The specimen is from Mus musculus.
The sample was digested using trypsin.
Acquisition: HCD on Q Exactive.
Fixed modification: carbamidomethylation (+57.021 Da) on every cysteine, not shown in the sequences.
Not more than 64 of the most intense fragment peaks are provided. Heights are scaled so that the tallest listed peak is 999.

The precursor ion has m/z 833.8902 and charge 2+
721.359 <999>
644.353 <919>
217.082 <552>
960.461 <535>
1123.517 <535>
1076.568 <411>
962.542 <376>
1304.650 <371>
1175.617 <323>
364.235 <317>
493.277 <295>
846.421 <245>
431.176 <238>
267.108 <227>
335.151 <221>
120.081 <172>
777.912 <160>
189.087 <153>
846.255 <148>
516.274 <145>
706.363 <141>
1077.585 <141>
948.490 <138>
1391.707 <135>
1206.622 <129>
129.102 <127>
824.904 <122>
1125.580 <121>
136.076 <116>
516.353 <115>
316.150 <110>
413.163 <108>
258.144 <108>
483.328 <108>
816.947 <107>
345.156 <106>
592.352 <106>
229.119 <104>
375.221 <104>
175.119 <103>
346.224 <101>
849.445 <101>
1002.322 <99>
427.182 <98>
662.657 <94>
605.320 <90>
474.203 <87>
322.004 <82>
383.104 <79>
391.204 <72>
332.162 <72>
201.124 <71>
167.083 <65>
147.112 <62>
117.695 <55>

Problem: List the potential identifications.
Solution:
1. SEVDLYNSDPLVCR (very strong)

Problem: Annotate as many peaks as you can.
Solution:
y1: 175.119
y2: 335.151
y5: 644.353
y7: 846.421
y8: 960.461
y9: 1123.517
b2: 217.082
b3: 316.150
b4: 431.176
b4-H2O: 413.163
a2: 189.087
immonium Y: 136.076
Probable co-eluting peptide: LLHEVQELTTEVEK (2+, m/z 834.45): y1 147.112, b3 364.235, y3 375.221, b4 493.277, y6 706.363, b7 849.445, y8 948.490, y10 1175.617, y11 1304.650